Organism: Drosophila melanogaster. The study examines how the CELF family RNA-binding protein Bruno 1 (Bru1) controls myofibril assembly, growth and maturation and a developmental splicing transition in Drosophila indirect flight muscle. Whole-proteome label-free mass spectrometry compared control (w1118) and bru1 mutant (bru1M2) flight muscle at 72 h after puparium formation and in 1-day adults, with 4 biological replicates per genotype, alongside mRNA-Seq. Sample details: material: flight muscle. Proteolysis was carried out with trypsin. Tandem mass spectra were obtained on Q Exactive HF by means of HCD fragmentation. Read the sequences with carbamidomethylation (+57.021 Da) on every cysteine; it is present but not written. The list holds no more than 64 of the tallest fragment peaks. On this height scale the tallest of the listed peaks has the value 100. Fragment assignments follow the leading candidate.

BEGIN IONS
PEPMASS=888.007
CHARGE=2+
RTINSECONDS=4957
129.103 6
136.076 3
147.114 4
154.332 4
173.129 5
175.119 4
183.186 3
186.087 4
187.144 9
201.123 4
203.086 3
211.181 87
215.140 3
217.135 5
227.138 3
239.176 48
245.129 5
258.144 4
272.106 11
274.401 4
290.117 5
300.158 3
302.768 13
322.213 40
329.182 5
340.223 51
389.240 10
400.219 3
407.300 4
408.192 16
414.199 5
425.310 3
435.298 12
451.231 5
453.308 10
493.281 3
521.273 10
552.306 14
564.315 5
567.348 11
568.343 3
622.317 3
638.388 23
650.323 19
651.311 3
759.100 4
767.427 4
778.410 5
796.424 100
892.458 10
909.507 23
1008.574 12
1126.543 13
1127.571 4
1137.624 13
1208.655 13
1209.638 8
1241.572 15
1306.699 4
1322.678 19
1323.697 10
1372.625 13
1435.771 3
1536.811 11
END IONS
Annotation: 147.114 y1 +K | 389.240 y3 +LE | 552.306 y4 +Y | 796.424 y6 +PF | 909.507 y7 +I | 1008.574 y8 +V | 1137.624 y9 +E | 1208.655 y10 +A | 1322.678 y11 +N | 1435.771 y12 +L | 1536.811 y13 +T | 239.176 b2 +(+26.02)-LV | 340.223 b3 +T | 453.308 b4 +L | 567.348 b5 +N | 638.388 b6 +A | 767.427 b7 +E | 129.103 y1-H2O | 258.144 y2-H2O | 778.410 y6-H2O | 322.213 b3-H2O | 435.298 b4-H2O | 211.181 a2 | 425.310 a4 | 173.129 internal-VT-CO | 186.087 internal-NA | 187.144 internal-TL-CO | 201.123 internal-VT | 215.140 internal-TL | 217.135 internal-PF-CO | 245.129 internal-PF | 300.158 internal-AEV | 329.182 internal-TLN | 400.219 internal-TLNA | 408.192 internal-PFY | 414.199 internal-NAEV | 521.273 internal-IPFY | 136.076 Y immonium
Possible identities:
  (+26.02)-LVTLNAEVIPFYLEK: good
PTMs: an acetaldehyde adduct on the N-terminus; Share of listed intensity explained: 77%; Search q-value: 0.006; Observed mass: 1773.999 Da; Order not shown by the fragments: L1-V2, P10-F11, L13-E14